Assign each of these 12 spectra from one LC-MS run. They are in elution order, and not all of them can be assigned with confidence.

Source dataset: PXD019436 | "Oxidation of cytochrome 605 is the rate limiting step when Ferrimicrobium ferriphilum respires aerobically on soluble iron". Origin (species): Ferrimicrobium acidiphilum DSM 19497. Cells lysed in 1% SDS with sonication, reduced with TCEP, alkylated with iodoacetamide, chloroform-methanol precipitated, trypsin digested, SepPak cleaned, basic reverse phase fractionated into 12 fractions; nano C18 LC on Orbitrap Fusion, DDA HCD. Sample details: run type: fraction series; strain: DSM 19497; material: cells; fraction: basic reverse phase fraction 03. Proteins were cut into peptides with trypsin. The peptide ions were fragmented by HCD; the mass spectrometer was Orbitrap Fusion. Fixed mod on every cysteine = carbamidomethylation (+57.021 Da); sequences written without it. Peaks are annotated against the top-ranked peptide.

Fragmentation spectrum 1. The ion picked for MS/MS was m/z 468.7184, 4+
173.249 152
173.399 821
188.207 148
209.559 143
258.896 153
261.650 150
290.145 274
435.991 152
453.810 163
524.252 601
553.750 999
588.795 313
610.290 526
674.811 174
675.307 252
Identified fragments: y2 (290.145), y4 (524.252), b9^2+ (553.750), b10^2+ (610.290), b11^2+ (674.811), b11^2+ iso1 (675.307)
Sequence: GDVRYDREDLESFDR (very likely)
Precursor mass error: -0.0 ppm | Share of listed intensity explained: 56% | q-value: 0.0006 | Residues whose order the peaks leave open: G1-D9, S12-F13, D14-R15

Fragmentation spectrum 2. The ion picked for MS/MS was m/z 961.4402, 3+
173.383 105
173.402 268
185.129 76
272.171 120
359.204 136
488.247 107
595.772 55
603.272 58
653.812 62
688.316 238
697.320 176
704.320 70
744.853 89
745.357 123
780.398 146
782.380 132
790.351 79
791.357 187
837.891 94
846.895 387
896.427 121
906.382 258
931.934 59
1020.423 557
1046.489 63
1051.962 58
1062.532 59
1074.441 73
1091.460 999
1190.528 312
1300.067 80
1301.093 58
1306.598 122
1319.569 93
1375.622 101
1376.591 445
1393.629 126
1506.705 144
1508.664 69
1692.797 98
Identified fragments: b2 (185.129), y2 (272.171), y3 (359.204), y4 (488.247), y11^2+ (595.772), y5 (603.272), b15^2+ (653.812), b16-H2O^2+ (688.316), b16^2+ (697.320), y6 (704.320), b17-H2O^2+ (744.853), b17-H2O^2+ iso1 (745.357), b9 (780.398), b18^2+ (782.380), y7 (791.357), b19-H2O^2+ (837.891), b19^2+ (846.895), b20^2+ (896.427), y8 (906.382), b21^2+ (931.934), y9 (1020.423), b23^2+ (1046.489), y21^2+ (1051.962), b13 (1062.532), y10-NH3 (1074.441), y10 (1091.460), y11 (1190.528), y27^2+ (1300.067), b15 (1306.598), y12 (1319.569), b16-H2O (1375.622), y13 (1376.591), b16 (1393.629), b17 (1506.705), b19 (1692.797)
Sequence: ALVSGGSHAPGGADESLGEVANDSTDESPR (near certain)
Precursor mass error: +0.9 ppm | Share of listed intensity explained: 91% | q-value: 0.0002 | Residues whose order the peaks leave open: A1-L2, S4-A9, P10-A13, D14-E15, P29-R30

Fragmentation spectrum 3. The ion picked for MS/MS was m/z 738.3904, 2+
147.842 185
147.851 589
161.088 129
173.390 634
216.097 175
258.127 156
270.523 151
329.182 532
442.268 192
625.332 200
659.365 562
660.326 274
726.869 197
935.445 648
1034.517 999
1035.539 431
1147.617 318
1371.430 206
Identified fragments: b2 (216.097), b3 (329.182), b4 (442.268), y6 (660.326), y8 (935.445), y9 (1034.517), y10 (1147.617)
Sequence: TNLIVFQGSFHGR (very likely)
Precursor mass error: -1.3 ppm | Share of listed intensity explained: 48% | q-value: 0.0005 | Residues whose order the peaks leave open: T1-N2, F6-Q7, G8-R13

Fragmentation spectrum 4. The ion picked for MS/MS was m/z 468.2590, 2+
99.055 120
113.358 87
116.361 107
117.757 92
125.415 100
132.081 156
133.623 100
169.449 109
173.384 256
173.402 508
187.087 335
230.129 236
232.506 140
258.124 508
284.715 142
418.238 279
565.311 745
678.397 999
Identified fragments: a2 (230.129), b2 (258.124), y4 (418.238), y5 (565.311), y6 (678.397)
Sequence: AWIFATAR (very likely)
Precursor mass error: +1.0 ppm | Share of listed intensity explained: 55% | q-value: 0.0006 | Residues whose order the peaks leave open: A1-W2, A5-R8

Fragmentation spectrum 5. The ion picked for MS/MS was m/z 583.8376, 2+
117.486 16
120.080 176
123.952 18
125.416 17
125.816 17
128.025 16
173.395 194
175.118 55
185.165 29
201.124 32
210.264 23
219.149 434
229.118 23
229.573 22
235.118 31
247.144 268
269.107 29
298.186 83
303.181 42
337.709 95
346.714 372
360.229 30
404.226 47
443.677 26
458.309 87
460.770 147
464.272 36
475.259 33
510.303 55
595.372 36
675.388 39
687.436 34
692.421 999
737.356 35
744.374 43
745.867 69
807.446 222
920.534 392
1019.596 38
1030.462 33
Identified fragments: imm(F) (120.080), y1 (175.118), LD-CO internal (201.124), a2 (219.149), LD internal (229.118), PH internal (235.118), b2 (247.144), y5^2+ (298.186), y6^2+ (346.714), b3 (360.229), y7^2+ (404.226), y4 (458.309), y8^2+ (460.770), b4 (475.259), y9^2+ (510.303), y5 (595.372), y6-NH3 (675.388), y6 (692.421), y7 (807.446), y8 (920.534), y9 (1019.596)
Sequence: FVLDPHGLLR (near certain)
Precursor mass error: -0.1 ppm | Share of listed intensity explained: 82% | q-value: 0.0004 | Residues whose order the peaks leave open: G7-L9

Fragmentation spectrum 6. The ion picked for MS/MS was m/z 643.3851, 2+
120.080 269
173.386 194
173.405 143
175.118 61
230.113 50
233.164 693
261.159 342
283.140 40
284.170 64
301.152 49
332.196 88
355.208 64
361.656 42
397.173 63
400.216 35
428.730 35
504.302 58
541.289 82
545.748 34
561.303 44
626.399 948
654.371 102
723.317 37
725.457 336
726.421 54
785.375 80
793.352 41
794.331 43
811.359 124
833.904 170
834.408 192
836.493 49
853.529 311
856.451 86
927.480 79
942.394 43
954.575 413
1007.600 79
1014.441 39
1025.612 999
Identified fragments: imm(F) (120.080), y1 (175.118), TQ internal (230.113), a2 (233.164), b2 (261.159), ATQ-H2O internal (283.140), ATQ internal (301.152), b3 (332.196), y9-H2O^2+ (504.302), b5 (561.303), y5 (626.399), y7-NH3 (836.493), y7 (853.529), y8 (954.575), y9-H2O (1007.600), y9 (1025.612)
Sequence: FIATQVPQILR (near certain)
Precursor mass error: +0.2 ppm | Share of listed intensity explained: 67% | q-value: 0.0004 | Residues whose order the peaks leave open: F1-I2, P7-L10
Probably mixed in: LFPPDSANGTAMALWAHK (3+), giving y2 (284.170), y3 (355.208), y4 (541.289), y5 (654.371), y7 (856.451)

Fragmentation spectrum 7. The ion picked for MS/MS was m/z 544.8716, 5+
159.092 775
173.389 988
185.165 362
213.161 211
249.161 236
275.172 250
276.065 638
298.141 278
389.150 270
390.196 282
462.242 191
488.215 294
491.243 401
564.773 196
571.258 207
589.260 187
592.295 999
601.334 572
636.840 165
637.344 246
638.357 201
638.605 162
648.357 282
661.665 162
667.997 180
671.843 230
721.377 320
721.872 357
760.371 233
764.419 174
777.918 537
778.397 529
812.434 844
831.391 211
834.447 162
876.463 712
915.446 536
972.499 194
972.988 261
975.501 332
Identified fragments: imm(W) (159.092), y3 (275.172), b2 (276.065), b3 (389.150), y4 (390.196), b4 (488.215), y5 (491.243), b5-H2O (571.258), b5 (589.260), y6 (592.295), y7-H2O (760.371), b15^2+ (831.391), b17^2+ (915.446)
Sequence: DCIVTISGISHHHGFPALWTTDAGK (very likely)
Precursor mass error: +1.4 ppm | Share of listed intensity explained: 37% | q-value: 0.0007 | Residues whose order the peaks leave open: D1-C2, I6-F15, P16-A17, L18-W19, A23-K25

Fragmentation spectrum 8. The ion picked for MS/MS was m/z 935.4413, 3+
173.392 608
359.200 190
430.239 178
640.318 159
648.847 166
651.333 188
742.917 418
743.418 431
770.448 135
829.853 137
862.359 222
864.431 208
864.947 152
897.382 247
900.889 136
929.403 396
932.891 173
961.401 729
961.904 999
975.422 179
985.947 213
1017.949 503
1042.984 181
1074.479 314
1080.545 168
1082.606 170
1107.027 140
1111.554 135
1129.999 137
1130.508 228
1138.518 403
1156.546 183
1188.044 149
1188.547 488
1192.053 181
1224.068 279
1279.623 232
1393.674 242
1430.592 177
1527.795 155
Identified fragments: b4 (359.200), b5 (430.239), b7-NH3 (640.318), b8 (770.448), y14^2+ (897.382), y15-CH4SO^2+ (900.889), y16-CH4SO^2+ (929.403), y15^2+ (932.891), y16^2+ (961.401), y16^2+ iso1 (961.904), y7 (975.422), y17-CH4SO^2+ (985.947), y17^2+ (1017.949), y18^2+ (1074.479), b12 (1082.606), y19-NH3^2+ (1129.999), y19-NH3^2+ iso1 (1130.508), y19^2+ (1138.518), y20^2+ (1188.044)
Sequence: ASSLAVQLLGAAGYM[Oxidation]QDHPTEM[Oxidation]YYR (very likely)
Precursor mass error: +2.7 ppm | Share of listed intensity explained: 53% | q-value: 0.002 | Residues whose order the peaks leave open: A1-L4, G13-H18, P19-R25

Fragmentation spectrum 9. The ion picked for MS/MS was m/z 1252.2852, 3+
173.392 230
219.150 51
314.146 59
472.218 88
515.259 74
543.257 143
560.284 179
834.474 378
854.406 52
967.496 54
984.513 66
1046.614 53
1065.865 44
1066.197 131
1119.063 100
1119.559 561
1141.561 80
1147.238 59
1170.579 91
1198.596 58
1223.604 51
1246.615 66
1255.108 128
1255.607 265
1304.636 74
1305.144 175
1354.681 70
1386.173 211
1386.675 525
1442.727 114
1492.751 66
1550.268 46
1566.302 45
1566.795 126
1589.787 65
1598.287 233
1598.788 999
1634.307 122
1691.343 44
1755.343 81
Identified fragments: a2 (219.150), AGNA internal (314.146), b5-NH3 (472.218), b6-NH3 (543.257), b6 (560.284), y7 (834.474), b9-NH3 (854.406), b10-NH3 (967.496), b10 (984.513), prec-NH3^3+ (1246.615), y23^2+ (1255.108), y23^2+ iso1 (1255.607), y24^2+ (1304.636), y24^2+ iso1 (1305.144), y25^2+ (1386.173), y25^2+ iso1 (1386.675), y26^2+ (1442.727), y29-NH3^2+ (1589.787), y29^2+ (1598.287)
Sequence: FVAGNAPDVIYVNNGGESSTFM[Oxidation]ADHVLVPLNSYIK (toss-up)

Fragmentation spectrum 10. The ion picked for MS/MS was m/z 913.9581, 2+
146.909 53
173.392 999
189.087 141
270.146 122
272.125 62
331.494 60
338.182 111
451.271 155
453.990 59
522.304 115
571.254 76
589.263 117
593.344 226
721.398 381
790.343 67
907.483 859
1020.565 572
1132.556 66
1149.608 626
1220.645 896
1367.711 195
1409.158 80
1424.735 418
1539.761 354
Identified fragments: b2 (189.087), b3-H2O (270.146), VDG internal (272.125), y2 (338.182), y3 (451.271), y4 (522.304), b6-H2O (589.263), y5 (593.344), y6 (721.398), y7 (907.483), y8 (1020.565), y9 (1149.608), y10 (1220.645), y11 (1367.711), y12 (1424.735), y13 (1539.761)
Sequence: TSVDGFAELWQAALYR (near certain)
Precursor mass error: +1.0 ppm | Share of listed intensity explained: 79% | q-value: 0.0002 | Residues whose order the peaks leave open: T1-S2, Y15-R16

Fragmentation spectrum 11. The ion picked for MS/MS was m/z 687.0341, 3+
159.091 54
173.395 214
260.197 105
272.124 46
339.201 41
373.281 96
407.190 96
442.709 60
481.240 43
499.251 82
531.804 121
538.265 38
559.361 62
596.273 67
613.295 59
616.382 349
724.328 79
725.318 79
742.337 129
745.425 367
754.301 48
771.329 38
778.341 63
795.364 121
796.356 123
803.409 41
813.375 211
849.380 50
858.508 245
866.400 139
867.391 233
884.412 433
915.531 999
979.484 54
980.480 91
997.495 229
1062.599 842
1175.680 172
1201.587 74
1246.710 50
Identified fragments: imm(W) (159.091), y2 (260.197), b3 (272.124), y3 (373.281), b5-H2O (481.240), b5 (499.251), y9^2+ (531.804), b6-H2O (538.265), y4 (559.361), b7-NH3 (596.273), b7 (613.295), y5 (616.382), b8-H2O (724.328), b8 (742.337), y6 (745.425), b9-H2O (795.364), b9 (813.375), y7 (858.508), b10-H2O (866.400), b10-NH3 (867.391), b10 (884.412), y8 (915.531), b11-H2O (979.484), b11 (997.495), y9 (1062.599), y10 (1175.680), b13 (1201.587), y11 (1246.710)
Sequence: EAALNGGEAAIFGLEGWLLK (near certain)
Precursor mass error: +0.9 ppm | Share of listed intensity explained: 85% | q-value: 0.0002 | Residues whose order the peaks leave open: E1-A3, L4-N5, L19-K20

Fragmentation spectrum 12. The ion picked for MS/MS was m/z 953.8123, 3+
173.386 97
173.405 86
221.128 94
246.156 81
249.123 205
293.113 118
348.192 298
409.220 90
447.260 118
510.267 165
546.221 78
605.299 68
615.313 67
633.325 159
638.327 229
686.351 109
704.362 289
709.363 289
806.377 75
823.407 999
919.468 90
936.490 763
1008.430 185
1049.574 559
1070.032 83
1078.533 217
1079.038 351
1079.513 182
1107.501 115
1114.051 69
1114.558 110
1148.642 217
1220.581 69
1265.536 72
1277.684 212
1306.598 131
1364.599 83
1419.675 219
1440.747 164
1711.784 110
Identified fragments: a2 (221.128), y2 (246.156), b2 (249.123), YE internal (293.113), b3 (348.192), y3 (409.220), b4 (447.260), y4 (510.267), PEGFD internal (546.221), b6-H2O (615.313), b6 (633.325), y5 (638.327), b7-H2O (686.351), b7 (704.362), y6 (709.363), y7-NH3 (806.377), y7 (823.407), y8-NH3 (919.468), y8 (936.490), y9 (1049.574), y19-NH3^2+ (1070.032), y19^2+ (1078.533), y19^2+ iso1 (1079.038), y20^2+ (1114.051), y20^2+ iso1 (1114.558), y10 (1148.642), y11 (1277.684), b13 (1306.598), b14 (1419.675), y12 (1440.747), b16 (1711.784)
Sequence: TFVVGEAPEGFDGLYEVLLNAQTYAR (near certain)
Precursor mass error: +0.8 ppm | Share of listed intensity explained: 88% | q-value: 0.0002 | Residues whose order the peaks leave open: T1-F2, G5-E6, P8-G13, A25-R26